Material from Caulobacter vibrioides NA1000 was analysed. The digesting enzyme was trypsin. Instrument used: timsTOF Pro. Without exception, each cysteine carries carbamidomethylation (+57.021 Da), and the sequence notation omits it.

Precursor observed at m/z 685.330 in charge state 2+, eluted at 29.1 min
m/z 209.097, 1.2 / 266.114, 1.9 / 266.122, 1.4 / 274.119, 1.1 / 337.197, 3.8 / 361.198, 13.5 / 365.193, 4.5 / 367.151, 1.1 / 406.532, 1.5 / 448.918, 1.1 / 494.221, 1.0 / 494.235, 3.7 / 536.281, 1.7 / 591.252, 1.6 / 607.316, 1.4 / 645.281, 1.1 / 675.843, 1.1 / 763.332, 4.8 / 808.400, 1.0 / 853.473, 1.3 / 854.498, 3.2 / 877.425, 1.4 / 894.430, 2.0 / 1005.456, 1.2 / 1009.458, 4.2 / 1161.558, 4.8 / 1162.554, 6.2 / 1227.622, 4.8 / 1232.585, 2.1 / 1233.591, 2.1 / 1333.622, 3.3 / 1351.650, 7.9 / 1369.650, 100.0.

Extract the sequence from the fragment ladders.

Precursor: m/z 685.330; charge: 2+; neutral mass: 1368.645 Da.

y ladder, read from the C-terminal end, beginning with water plus a proton (19.018):
y2 361.198: +342.180 = a gap that could be R + W
y4 591.252: +230.054 = a gap consistent with D + D
y6 763.332: +172.080 = a gap that could be A + T
y8 1005.456: +242.124 = a gap that could be E + L/I, or K + N
y? 1161.558: +156.102 = a gap that could be R, or G + V
y? 1232.585: +71.027 = A
Gap between the last y ion and the whole peptide (MH+): 137.07 = H

b series | from N-terminus | start H+ (1.007):
b? 266.122: +265.115 = a gap that could be H + Q
b? 365.193: +99.071 = V
b? 494.235: +129.042 = E
b? 607.316: +113.081 = L/I
b? 894.430: +287.114 = a gap that could be T + W
b? 1009.458: +115.028 = D
The whole peptide (MH+ - H2O) lies 342.18 above the last b ion, matching a gap that could be R + W

Joining the ladders at b 266.122 and y 1161.558: 57.02 = G
Joining the ladders at b 894.430 and y 591.252: 115.02 = D

The steps fix HAGVEL<172.080>DD<342.180>, where a mass stands for residues that they leave open. L = Leu or Ile.

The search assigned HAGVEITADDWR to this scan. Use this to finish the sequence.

TA weighs 172.085, for the gap of 172.080.
WR weighs 342.180, for the gap of 342.180.
Its calculated mass is 1368.642 Da, and the precursor gives 1368.645.

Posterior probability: 99%
Peak labels:
* 266.122 = b3
* 337.197 = a4
* 361.198 = y2
* 365.193 = b4
* 494.235 = b5
* 591.252 = y4
* 607.316 = b6
* 763.332 = y6
* 894.430 = b9
* 1005.456 = y8
* 1009.458 = b10
* 1161.558 = y10
* 1162.554 = y10 13C
* 1232.585 = y11
* 1233.591 = y11 13C
* 1369.650 = p